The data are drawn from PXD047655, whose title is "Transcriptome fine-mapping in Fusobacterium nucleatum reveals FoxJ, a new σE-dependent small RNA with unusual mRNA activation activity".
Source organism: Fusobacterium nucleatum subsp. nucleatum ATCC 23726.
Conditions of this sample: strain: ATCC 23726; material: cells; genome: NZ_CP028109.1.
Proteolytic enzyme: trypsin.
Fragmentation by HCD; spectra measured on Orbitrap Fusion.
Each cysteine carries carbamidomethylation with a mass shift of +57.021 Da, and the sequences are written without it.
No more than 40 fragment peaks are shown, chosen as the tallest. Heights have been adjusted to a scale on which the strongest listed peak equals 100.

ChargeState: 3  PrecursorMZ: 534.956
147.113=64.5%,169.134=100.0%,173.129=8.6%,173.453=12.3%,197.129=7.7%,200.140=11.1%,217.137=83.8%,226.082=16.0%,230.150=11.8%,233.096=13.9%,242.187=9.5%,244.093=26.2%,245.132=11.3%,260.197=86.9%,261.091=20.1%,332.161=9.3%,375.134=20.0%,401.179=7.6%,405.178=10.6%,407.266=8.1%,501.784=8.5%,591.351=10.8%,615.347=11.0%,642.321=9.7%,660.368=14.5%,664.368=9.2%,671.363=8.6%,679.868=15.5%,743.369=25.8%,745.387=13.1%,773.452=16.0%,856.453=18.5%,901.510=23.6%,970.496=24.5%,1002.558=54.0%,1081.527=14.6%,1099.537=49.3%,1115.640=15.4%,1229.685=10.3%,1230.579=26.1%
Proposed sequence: IMENLTQIREDIK
Confidence: 0.99
Lower-ranked matches: n/a
Molecular formula: C68H119N19O23S
Cleavages seen: 10 of 12
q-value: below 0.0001
From protein: Bacterial extracellular solute-binding protein, family 7 (HMPREF0397_0438, D5RB53)
Residues: 332-344
Organism: Fusobacterium nucleatum
Order not shown by the fragments: R9-D11
Fragment annotation:
- 147.113: y1+
- 217.137: a2+
- 226.082: int. EN-H2O
- 233.096: int. ME-CO
- 242.187: y2-H2O+
- 244.093: int. EN
- 245.132: b2+
- 260.197: y2+
- 261.091: int. ME
- 375.134: int. MEN
- 401.179: int. RED
- 501.784: y8++
- 615.347: y10++
- 660.368: y5+
- 679.868: y11++
- 745.387: y12++
- 773.452: y6+
- 901.510: y7+
- 1002.558: y8+
- 1115.640: y9+
- 1229.685: y10+